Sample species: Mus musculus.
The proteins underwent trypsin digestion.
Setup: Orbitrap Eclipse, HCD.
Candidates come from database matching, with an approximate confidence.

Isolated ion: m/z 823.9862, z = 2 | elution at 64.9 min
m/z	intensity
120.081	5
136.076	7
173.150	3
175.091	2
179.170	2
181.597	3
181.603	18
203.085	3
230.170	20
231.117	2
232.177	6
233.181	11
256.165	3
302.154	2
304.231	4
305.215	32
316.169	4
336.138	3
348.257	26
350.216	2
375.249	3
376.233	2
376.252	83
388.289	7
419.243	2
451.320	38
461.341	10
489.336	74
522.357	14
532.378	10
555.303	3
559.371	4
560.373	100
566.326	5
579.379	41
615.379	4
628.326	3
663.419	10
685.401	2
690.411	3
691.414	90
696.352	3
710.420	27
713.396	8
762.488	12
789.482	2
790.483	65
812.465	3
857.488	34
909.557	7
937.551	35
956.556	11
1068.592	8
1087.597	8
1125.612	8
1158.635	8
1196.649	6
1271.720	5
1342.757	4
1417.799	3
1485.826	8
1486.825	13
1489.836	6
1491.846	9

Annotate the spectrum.
120.081,Imm-F
175.091,internal-AM-CO
203.085,internal-AM
231.117,internal-MV
302.154,internal-AMV
305.215,tag ion
316.169,internal-LAM
336.138,internal-FMG
348.257,a1
376.252,b1
451.320,y1
461.341,a2
489.336,b2
522.357,y2
532.378,a3
560.373,b3
579.379,y3
663.419,a4
691.414,b4
710.420,y4
762.488,a5
790.483,b5
857.488,y5
909.557,a6
937.551,b6
956.556,y6
1068.592,b7
1087.597,y7
1125.612,b8
1158.635,y8
1196.649,b9
1271.720,y9

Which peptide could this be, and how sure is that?
* [+304.2071]-ALAMVFMGAK[+304.2071] [99%]

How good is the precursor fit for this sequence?
The computed m/z is 823.9845; the error is therefore +2.0 ppm.

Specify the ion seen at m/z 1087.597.
m/z 1087.597 represents y7, namely the last 7 residues (MVFMGAK), charge 1+.

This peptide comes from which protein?
Serpin B6 (Serpinb6, Q60854), residues 37 to 46 (other genes whose proteins hold it: 2).